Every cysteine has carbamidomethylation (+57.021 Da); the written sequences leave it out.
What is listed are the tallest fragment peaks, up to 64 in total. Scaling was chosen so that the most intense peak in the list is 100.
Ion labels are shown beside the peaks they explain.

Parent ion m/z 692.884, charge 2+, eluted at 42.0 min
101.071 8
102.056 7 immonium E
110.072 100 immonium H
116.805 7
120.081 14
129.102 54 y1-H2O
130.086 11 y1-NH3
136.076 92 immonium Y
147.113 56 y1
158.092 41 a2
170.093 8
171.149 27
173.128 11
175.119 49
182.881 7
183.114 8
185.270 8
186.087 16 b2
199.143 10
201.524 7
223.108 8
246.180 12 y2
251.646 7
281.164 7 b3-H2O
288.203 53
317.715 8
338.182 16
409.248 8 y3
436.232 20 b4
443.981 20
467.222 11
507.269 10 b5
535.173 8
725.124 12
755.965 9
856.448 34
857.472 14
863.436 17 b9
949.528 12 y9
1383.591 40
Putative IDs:
* NALHAGAVELYVK	firm, 99%
Formula: C63H101N17O18; Cleavages seen: 7 of 12

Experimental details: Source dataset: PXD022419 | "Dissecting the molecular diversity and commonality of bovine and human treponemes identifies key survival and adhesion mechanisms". Recorded for this sample: material: cell pellet. Proteolytic enzyme: trypsin. MS/MS acquired on Q Exactive.